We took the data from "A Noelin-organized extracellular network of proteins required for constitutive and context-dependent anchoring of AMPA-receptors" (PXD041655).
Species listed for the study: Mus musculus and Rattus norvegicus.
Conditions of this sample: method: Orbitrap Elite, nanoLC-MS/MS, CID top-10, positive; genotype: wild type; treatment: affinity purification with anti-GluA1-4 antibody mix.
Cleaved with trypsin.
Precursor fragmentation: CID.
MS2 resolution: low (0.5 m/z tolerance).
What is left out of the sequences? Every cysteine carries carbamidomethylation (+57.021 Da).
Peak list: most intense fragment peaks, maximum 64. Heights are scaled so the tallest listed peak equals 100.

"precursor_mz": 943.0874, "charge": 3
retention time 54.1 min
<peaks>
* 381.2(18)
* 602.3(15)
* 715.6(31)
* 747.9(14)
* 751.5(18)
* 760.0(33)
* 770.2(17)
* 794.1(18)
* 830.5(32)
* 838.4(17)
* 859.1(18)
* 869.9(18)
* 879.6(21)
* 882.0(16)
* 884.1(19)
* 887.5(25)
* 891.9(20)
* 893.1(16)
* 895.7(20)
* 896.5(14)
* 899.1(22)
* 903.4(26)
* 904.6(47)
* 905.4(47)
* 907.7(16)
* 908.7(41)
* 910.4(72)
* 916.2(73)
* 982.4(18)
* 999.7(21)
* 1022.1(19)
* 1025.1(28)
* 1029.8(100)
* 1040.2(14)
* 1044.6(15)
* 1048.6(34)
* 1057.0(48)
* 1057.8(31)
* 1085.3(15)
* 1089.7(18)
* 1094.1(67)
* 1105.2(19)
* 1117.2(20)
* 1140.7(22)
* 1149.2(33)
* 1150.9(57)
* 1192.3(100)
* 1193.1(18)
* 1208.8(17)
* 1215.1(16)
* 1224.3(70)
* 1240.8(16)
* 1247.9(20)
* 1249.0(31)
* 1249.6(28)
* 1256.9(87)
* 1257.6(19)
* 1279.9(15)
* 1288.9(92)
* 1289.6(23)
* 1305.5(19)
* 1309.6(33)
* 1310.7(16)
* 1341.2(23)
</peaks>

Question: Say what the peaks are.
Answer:
| m/z | ion |
|---|---|
| 602.3 | y6 |
| 715.6 | y7 +L |
| 830.5 | y8 +D |
| 1089.7 | y10 +CV |
| 1309.6 | y12 +GY |
| 879.6 | y15 2+ +RYE |
| 1029.8 | y18 2+ +GNE |
| 1094.1 | y19 2+ +E |
| 1150.9 | y20 2+ +L |
| 1224.3 | y21 2+ +M[Oxidation] |
| 1288.9 | y22 2+ +E |
| 381.2 | b3 +NHE |
| 770.2 | b6 +M[Oxidation]LE |
| 760.0 | b12 2+ |
| 869.9 | b14 2+ +GY |
| 999.7 | b16 2+ +CV |
| 1057.0 | b17 2+ +D |
| 1149.2 | b19 2+ +LA |
| 1249.0 | b21 2+ +AE |
| 1305.5 | b22 2+ +I |
| 1341.2 | b23 2+ +A |
| 1310.7 | y12 iso1 |

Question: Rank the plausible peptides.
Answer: NHEM[Oxidation]LEGNERYEGYCVDLAAEIAK
Conf.: very high

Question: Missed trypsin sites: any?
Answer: 1; cleavage was missed after R10.

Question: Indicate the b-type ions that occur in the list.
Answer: b3, b6, b12, b14, b16, b17, b19, b21, b22 and b23.

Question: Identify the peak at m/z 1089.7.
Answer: m/z 1089.7 is labelled y10, which refers to the last 10 residues (CVDLAAEIAK), charge 1+.